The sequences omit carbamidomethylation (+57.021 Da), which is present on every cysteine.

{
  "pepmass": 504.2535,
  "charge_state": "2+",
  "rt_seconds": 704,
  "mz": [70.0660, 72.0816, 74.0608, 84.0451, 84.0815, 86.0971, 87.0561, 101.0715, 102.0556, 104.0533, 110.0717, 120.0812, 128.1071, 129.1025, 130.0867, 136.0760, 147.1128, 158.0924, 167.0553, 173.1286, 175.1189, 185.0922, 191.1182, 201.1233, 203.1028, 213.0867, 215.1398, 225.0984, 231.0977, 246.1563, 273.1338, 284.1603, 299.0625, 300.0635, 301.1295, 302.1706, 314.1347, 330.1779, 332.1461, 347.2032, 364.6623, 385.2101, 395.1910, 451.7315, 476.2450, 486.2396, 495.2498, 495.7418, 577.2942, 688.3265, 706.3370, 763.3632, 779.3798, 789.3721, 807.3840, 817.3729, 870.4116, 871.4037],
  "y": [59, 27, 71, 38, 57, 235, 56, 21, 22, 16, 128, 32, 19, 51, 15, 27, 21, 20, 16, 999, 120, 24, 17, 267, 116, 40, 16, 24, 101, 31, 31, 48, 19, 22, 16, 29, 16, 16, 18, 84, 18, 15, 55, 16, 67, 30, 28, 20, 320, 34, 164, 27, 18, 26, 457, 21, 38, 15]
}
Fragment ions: y(1) +R = 175.12, y(2) +A = 246.16, y(3) +T = 347.20, y(4) +E = 476.25, y(5) +T = 577.29, y(6) +E = 706.34, y(7) +T = 807.38, b(2) +SL = 201.12, b(3) +T = 302.17, y(1)-NH3 = 158.09, y(3)-NH3 = 330.18, y(6)-H2O = 688.33, y(7)-H2O = 789.37, y(7)-H2O++ = 395.19, y(8)-H2O++ = 451.73, b(3)-H2O = 284.16, a(2) = 173.13, precursor-H2O++ = 495.25, precursor-NH3++ = 495.74, internal TE-CO = 203.10, internal TE-H2O = 213.09, internal LT = 215.14, internal TE = 231.10, internal TET-H2O = 314.13, internal TET = 332.15, immonium T = 74.06, immonium E-H2O = 84.05, immonium L/I = 86.10, immonium E = 102.06
Likeliest peptide: SLTETETAR (0.99)
Modifications: none
Error: -0.7 ppm
Bonds covered: 7 of 8
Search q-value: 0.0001
Protein: Transcriptional regulator, LuxR family (MXAN_6889, Q1CX69)
Position in protein: 110-118
Organism: Myxococcus xanthus
Measured neutral mass: 1006.492 Da
Order not shown by the fragments: S1-L2

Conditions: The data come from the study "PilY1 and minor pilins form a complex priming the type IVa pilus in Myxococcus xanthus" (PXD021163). The analysed material came from Myxococcus xanthus DK 1622. Recorded for this sample: strain: DK1622 derivative. Peptides were produced with trypsin as the protease. Spectrometer: Q Exactive.